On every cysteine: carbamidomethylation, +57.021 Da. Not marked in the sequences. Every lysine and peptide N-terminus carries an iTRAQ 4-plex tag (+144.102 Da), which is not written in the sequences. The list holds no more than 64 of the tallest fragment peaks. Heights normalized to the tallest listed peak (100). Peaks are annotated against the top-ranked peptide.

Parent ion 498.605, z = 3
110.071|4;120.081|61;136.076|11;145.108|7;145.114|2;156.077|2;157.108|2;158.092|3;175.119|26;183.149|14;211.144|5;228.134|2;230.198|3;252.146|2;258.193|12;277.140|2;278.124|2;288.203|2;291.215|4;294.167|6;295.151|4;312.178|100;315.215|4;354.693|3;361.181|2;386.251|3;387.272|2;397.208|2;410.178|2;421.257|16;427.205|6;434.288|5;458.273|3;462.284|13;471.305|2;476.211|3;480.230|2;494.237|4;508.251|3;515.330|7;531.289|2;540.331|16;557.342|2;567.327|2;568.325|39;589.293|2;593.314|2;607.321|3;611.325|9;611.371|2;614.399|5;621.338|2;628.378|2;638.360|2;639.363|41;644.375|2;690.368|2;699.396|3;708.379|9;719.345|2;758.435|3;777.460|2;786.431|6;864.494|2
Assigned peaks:
y1 +R: 175.119
y2 +H: 312.178
y3 +N(+0.98): 427.205
y5 +LA: 611.325
y6 +P: 708.379
y6++: 354.693
b1 +I: 258.193
b2 +Y: 421.257
b3 +F: 568.325
b4 +A: 639.363
b5 +F: 786.431
y1-H2O: 157.108
y1-NH3: 158.092
y2-H2O: 294.167
y2-NH3: 295.151
y3-NH3: 410.178
y4-H2O: 480.230
a1: 230.198
a3: 540.331
a4: 611.371
a5: 758.435
int PL-CO: 183.149
int PL: 211.144
int PLAN(+0.98): 397.208
imm(H): 110.071
imm(F): 120.081
imm(Y): 136.076
whole tag: 145.108
Match: IYFAFPLAN(+0.98)HR (99%)
Modified residues: deamidation on N9
Elemental formula: C70[13C]3H104N17[15N]O16
Matched intensity: 80%
Source protein: GPI inositol-deacylase (Pgap1, Q3UUQ7)
Protein positions: 368-378
Species: Mus musculus
Stretches of unproven order: L7-A8

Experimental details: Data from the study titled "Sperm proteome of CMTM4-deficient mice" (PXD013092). The sample was prepared from Mus musculus. Recorded for this sample: material: sperm; itraq mix: Cmtm4 knockout and wild type. The digesting enzyme was trypsin. MS instrument: Q Exactive.